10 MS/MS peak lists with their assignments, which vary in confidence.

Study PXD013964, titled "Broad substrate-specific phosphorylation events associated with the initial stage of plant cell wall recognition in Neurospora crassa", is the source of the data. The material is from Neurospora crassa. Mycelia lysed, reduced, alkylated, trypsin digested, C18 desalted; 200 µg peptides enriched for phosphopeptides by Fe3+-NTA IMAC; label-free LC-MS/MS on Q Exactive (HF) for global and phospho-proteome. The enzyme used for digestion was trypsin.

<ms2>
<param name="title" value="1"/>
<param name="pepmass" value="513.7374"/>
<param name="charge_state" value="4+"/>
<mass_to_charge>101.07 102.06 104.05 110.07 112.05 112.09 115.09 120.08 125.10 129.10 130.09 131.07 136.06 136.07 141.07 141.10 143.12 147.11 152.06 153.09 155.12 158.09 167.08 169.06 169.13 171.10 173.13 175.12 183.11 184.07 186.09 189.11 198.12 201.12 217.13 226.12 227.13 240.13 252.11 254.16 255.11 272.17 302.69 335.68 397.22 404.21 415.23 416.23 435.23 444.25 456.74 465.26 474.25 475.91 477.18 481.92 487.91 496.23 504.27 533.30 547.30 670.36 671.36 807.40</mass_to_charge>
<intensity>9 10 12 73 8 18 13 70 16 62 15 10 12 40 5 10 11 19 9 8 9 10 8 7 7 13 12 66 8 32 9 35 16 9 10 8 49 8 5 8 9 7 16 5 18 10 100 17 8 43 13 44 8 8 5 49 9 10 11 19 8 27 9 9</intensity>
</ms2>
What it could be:
- ANS[+79.9663]LGGTNSYSLHHSATVR | 40%
- ANSLGGTNSY[+79.9663]SLHHSATVR | 30%
- ANSLGGTNS[+79.9663]YSLHHSATVR | 5%
- ANSLGGT[+79.9663]NSYSLHHSATVR | 5%
Too few site-determining ions to place the modification firmly.
Peak annotations (best match): 175.12 is y1; 533.30 is y5; 670.36 is y6; 335.68 is y6++; 404.21 is y7++; 504.27 is y9++; 186.09 is b2; 169.06 is b2-NH3; 255.11 is b3-H3PO4; 158.09 is a2; 110.07 is imm(H); 112.09 is imm(R-NH3); 136.07 is imm(Y)

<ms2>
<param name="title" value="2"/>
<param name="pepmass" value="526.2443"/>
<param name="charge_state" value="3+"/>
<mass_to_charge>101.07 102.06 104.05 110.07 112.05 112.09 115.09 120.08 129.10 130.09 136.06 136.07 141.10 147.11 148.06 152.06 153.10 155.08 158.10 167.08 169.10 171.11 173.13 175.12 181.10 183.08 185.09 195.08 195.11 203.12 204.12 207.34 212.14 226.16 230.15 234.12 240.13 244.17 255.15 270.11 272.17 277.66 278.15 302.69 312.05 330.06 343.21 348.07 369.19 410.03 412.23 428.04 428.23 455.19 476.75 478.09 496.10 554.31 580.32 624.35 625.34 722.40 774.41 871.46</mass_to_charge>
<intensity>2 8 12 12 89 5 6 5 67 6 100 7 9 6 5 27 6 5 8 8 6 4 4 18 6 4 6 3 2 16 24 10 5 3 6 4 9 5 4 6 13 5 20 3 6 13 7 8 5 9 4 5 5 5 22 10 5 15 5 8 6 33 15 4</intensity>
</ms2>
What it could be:
- MVS[+79.9663]EAEKPAPANPR | 90%
Peak annotations: 175.12 is y1; 272.17 is y2; 554.31 is y5; 277.66 is y5++; 625.34 is y6; 722.40 is y7; 255.15 is y2-NH3; 369.19 is y3-NH3; 203.12 is a2; 102.06 is imm(E); 104.05 is imm(M); 112.09 is imm(R-NH3)

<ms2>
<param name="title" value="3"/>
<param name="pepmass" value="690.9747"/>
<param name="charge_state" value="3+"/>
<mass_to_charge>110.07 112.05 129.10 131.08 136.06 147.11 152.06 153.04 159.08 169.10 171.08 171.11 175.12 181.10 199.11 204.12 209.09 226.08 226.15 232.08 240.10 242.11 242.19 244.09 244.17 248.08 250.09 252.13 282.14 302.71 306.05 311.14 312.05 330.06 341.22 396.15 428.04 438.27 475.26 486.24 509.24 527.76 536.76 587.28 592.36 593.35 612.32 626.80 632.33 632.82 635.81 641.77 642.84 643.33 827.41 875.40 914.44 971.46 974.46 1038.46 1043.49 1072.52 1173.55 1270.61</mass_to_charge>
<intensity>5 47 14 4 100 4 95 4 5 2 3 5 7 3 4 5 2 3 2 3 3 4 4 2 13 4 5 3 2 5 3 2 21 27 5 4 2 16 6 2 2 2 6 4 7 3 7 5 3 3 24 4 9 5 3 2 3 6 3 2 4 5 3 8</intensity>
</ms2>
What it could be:
- ASTSS[+79.9663]SSIPTTGSSQHSNVR | 25%
- ASTS[+79.9663]SSSIPTTGSSQHSNVR | 20%
- ASTSSS[+79.9663]SIPTTGSSQHSNVR | 20%
- ASTSSSS[+79.9663]IPTTGSSQHSNVR | 20%
Too few site-determining ions to place the modification firmly.
Peak annotations (best match): 175.12 is y1; 475.26 is y4; 612.32 is y5; 827.41 is y7; 914.44 is y8; 971.46 is y9; 486.24 is y9++; 1072.52 is y10; 536.76 is y10++; 1173.55 is y11; 587.28 is y11++; 1270.61 is y12; 635.81 is y12++; 159.08 is b2; 527.76 is y10-H2O++; 626.80 is y12-H2O++; 242.11 is b3-H2O; 131.08 is a2; 110.07 is imm(H)

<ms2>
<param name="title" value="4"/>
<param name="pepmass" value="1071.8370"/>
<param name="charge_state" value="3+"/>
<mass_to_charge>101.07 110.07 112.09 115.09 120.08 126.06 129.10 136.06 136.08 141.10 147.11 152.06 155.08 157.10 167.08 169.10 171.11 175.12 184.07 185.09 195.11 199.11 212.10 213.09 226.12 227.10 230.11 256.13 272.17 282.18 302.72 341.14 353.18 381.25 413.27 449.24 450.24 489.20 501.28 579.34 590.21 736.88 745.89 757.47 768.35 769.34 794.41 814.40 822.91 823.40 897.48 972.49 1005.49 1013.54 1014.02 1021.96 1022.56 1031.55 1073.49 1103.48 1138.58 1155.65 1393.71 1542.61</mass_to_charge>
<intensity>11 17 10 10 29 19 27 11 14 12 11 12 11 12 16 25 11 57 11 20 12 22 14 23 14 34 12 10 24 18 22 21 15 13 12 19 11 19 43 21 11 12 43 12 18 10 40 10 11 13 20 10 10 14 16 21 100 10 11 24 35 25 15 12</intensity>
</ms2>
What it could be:
- TLSS[+79.9663]PFDDDIPSIASPPPGTPGSPPTVNVDR | 55%
- TLS[+79.9663]SPFDDDIPSIASPPPGTPGSPPTVNVDR | 15%
- T[+79.9663]LSSPFDDDIPSIASPPPGTPGSPPTVNVDR | 15%
Too few site-determining ions to place the modification firmly.
Peak annotations (best match): 175.12 is y1; 195.11 is y3++; 897.48 is y8; 449.24 is y8++; 1138.58 is y11; 1393.71 is y14; 745.89 is y15++; 794.41 is y16++; 736.88 is y15-H2O++; 1073.49 is b10-H3PO4; 256.13 is int(ASP); 353.18 is int(ASPP); 450.24 is int(PPPGT); 590.21 is int(PFDDD); 112.09 is imm(R-NH3); 120.08 is imm(F)

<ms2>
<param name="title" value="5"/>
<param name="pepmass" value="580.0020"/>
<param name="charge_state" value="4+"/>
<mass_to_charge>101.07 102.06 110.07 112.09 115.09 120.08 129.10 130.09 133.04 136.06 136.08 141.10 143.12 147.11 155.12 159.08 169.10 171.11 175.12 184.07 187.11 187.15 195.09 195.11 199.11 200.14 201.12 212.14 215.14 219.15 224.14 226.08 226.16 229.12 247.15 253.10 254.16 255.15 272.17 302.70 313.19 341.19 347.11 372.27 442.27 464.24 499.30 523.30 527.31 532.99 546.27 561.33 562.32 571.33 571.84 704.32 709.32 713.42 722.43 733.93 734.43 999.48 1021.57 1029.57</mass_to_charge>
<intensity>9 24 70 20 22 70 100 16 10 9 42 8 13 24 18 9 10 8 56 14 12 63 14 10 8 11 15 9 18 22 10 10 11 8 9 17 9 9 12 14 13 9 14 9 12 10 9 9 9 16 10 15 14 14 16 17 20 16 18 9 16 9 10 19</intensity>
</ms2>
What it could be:
- SIS[+79.9663]AVENEPSSHNDNESHKR | 75%
- S[+79.9663]ISAVENEPSSHNDNESHKR | 5%
Too few site-determining ions to place the modification firmly.
Peak annotations (best match): 175.12 is y1; 527.31 is y4; 999.48 is y8; 704.32 is y12++; 201.12 is b2; 255.15 is y4-H2O++; 341.19 is b4-H3PO4; 102.06 is imm(E); 110.07 is imm(H); 112.09 is imm(R-NH3)

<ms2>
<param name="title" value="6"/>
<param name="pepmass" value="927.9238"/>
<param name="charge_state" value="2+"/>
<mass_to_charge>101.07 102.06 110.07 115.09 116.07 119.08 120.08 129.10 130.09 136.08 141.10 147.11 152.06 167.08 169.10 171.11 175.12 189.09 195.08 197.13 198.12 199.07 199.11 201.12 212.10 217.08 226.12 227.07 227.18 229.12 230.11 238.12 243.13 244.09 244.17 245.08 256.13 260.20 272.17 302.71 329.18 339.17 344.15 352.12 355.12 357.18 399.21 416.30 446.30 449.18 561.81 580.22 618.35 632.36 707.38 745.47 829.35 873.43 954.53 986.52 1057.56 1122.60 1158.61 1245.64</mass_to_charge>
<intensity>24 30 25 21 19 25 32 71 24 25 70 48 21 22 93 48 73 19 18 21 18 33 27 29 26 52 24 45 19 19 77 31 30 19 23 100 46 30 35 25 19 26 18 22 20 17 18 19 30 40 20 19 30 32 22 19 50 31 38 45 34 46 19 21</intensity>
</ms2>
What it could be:
- EDVPASTALS[+79.9663]ADGDSVLK | 99%
Peak annotations: 147.11 is y1; 260.20 is y2; 446.30 is y4; 618.35 is y6; 245.08 is b2; 344.15 is b3; 129.10 is y1-H2O; 130.09 is y1-NH3; 873.43 is y9-H3PO4; 986.52 is y10-H3PO4; 1057.56 is y11-H3PO4; 1158.61 is y12-H3PO4; 1245.64 is y13-H3PO4; 707.38 is y15-H3PO4++; 227.07 is b2-H2O; 102.06 is a1; 217.08 is a2; 238.12 is int(PAS-H2O); 244.09 is int(ADG); 256.13 is int(PAS); 357.18 is int(PAST)

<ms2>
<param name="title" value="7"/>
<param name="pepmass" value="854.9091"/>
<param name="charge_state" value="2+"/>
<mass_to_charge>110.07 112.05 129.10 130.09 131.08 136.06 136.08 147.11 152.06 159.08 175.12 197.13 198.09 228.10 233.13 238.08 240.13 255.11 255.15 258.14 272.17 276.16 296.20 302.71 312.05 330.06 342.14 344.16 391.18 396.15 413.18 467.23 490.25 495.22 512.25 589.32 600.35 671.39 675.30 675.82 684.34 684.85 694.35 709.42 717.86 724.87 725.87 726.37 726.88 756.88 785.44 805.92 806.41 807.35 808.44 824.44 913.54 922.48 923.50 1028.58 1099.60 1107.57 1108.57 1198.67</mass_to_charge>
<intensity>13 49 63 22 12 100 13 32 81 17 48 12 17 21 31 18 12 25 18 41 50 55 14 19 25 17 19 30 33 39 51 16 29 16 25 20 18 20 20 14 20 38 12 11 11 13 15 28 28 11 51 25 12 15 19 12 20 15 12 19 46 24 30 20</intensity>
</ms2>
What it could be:
- SAS[+79.9663]NAVADKPVVVDEK | 95%
- S[+79.9663]ASNAVADKPVVVDEK | 5%
Too few site-determining ions to place the modification firmly.
Peak annotations (best match): 147.11 is y1; 276.16 is y2; 391.18 is y3; 490.25 is y4; 589.32 is y5; 785.44 is y7; 913.54 is y8; 1099.60 is y10; 1198.67 is y11; 159.08 is b2; 129.10 is y1-H2O; 130.09 is y1-NH3; 258.14 is y2-H2O; 228.10 is b3-H3PO4; 342.14 is b4-H3PO4; 413.18 is b5-H3PO4; 512.25 is b6-H3PO4; 131.08 is a2; 805.92 is p-H3PO4++; 296.20 is int(PVV)

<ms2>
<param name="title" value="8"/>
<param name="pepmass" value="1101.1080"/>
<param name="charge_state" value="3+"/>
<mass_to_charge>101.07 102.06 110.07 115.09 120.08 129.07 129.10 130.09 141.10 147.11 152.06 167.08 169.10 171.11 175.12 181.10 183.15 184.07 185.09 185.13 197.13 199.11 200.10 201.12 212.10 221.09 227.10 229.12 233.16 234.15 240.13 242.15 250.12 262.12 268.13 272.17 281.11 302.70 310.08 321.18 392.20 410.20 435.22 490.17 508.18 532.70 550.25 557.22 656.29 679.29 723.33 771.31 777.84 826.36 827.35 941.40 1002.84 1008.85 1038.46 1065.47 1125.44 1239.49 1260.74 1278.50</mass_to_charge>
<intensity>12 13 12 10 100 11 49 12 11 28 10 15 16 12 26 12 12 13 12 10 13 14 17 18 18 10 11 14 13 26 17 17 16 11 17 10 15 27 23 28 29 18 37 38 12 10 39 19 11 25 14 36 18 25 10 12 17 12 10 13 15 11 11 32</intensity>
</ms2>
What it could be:
- AAS[+79.9663]PTPSENEVDIAGALFNNDS[+79.9663]DFEDNSSK | 98%
Peak annotations: 147.11 is y1; 234.15 is y2; 321.18 is y3; 435.22 is y4; 550.25 is y5; 679.29 is y6; 826.36 is y7; 941.40 is y8; 310.08 is b3; 508.18 is b5; 1278.50 is b12; 129.10 is y1-H2O; 130.09 is y1-NH3; 1125.44 is y10-H3PO4; 1239.49 is y11-H3PO4; 212.10 is b3-H3PO4; 410.20 is b5-H3PO4; 490.17 is b5-H2O; 723.33 is b8-H3PO4; 115.09 is a2; 101.07 is int(AG-CO); 129.07 is int(AG); 167.08 is int(PS-H2O); 171.11 is int(PT-CO); 181.10 is int(PT-H2O); 185.09 is int(PS); 185.13 is int(IA); 199.11 is int(PT); 200.10 is int(AGA); 201.12 is int(EV-CO); 229.12 is int(EV); 242.15 is int(IAG); 262.12 is int(FN); 557.22 is int(PSENE); 656.29 is int(PSENEV); 102.06 is imm(E); 120.08 is imm(F)

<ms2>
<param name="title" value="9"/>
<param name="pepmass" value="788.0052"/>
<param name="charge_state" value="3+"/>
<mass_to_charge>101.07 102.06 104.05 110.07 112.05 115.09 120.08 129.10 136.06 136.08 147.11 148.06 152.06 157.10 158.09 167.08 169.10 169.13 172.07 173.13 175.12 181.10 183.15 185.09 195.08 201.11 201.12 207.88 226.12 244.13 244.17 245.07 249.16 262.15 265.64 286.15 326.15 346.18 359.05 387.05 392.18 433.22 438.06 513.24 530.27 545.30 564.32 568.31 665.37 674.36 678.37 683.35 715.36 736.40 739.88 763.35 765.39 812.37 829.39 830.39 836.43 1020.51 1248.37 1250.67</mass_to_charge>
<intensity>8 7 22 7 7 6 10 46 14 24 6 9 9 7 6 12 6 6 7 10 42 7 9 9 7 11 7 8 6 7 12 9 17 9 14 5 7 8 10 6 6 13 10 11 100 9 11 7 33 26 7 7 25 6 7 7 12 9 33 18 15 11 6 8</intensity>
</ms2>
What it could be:
- LYDGVS[+79.9663]PSTSMDSINGQPSGNR | 40%
- LYDGVSPSTSMDS[+79.9663]INGQPSGNR | 30%
- LYDGVSPSTS[+79.9663]MDSINGQPSGNR | 10%
- LYDGVSPS[+79.9663]TSMDSINGQPSGNR | 5%
Too few site-determining ions to place the modification firmly.
Peak annotations (best match): 175.12 is y1; 346.18 is y3; 433.22 is y4; 530.27 is y5; 265.64 is y5++; 715.36 is y7; 829.39 is y8; 392.18 is b3; 158.09 is y1-NH3; 513.24 is y5-NH3; 812.37 is y8-NH3; 249.16 is a2; 101.07 is imm(Q); 104.05 is imm(M); 136.08 is imm(Y)

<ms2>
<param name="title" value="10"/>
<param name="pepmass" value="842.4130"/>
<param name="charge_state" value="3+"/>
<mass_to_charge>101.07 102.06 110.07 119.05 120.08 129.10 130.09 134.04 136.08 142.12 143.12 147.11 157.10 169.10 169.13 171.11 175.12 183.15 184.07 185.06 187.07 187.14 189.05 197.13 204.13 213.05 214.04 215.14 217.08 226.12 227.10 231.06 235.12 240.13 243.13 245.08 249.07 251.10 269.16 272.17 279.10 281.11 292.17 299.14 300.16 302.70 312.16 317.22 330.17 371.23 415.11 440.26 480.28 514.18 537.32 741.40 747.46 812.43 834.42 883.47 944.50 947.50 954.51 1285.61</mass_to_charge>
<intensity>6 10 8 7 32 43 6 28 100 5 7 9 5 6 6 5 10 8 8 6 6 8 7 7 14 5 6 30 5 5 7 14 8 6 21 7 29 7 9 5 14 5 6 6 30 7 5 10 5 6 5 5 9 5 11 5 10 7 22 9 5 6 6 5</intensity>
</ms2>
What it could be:
- LTDYKSS[+79.9663]PHVEAAVIPETTSTAK | 35%
- LTDY[+79.9663]KSSPHVEAAVIPETTSTAK | 15%
- LTDYKS[+79.9663]SPHVEAAVIPETTSTAK | 10%
Too few site-determining ions to place the modification firmly.
Peak annotations (best match): 147.11 is y1; 834.42 is y8; 947.50 is y9; 215.14 is b2; 330.17 is b3; 129.10 is y1-H2O; 130.09 is y1-NH3; 197.13 is b2-H2O; 312.16 is b3-H2O; 187.14 is a2; 300.16 is int(VEA); 102.06 is imm(E); 110.07 is imm(H); 136.08 is imm(Y)